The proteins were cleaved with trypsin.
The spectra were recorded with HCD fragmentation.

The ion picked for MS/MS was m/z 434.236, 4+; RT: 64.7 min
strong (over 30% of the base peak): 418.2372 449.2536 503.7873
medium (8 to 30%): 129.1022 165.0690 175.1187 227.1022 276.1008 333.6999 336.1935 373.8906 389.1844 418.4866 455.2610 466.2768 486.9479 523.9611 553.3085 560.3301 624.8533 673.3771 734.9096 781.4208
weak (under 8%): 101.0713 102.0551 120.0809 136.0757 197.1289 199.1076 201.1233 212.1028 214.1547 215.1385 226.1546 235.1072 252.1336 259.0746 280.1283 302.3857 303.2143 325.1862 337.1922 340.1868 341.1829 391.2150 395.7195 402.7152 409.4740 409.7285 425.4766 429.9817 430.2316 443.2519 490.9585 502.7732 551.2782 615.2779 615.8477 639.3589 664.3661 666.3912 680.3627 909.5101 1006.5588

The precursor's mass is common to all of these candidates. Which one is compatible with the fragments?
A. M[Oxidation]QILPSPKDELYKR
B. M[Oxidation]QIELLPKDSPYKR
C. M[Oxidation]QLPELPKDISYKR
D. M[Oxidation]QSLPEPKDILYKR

The answer is M[Oxidation]QLPELPKDISYKR, option C. Matching b and y ions: 8 for A, 8 for B, 22 for C and 5 for D.

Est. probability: 0.99
Matched peaks:
ion	m/z
imm(Q)	101.07
imm(E)	102.06
imm(Y)	136.08
y(1)	175.12
int. PE-CO	199.11
int. IS	201.12
b(2)-CH4SO	212.10
int. PK	226.15
int. PE	227.10
b(2)-NH3	259.07
b(2)	276.10
y(2)	303.21
y(5)-NH3²⁺	325.19
y(5)²⁺	333.70
y(8)³⁺	336.19
y(11)⁴⁺	337.19
int. LPE	340.19
int. PKD	341.18
y(9)³⁺	373.89
b(3)	389.18
y(6)²⁺	391.22
parent-CH4SO⁴⁺	418.24
parent-CH4SO⁴⁺+i	418.49
parent-NH3⁴⁺	429.98
parent-NH3⁴⁺+i	430.23
y(11)³⁺	449.25
y(7)²⁺	455.26
y(3)	466.28
y(12)³⁺	486.95
y(8)²⁺	503.79
b(5)-CH4SO	551.28
y(4)	553.31
y(9)²⁺	560.33
b(5)	615.28
y(10)-H2O²⁺	615.85
y(10)²⁺	624.85
y(11)-H2O²⁺	664.37
y(5)	666.39
y(11)²⁺	673.38
int. PELPKD	680.36
y(6)	781.42
y(7)	909.51
y(8)	1006.56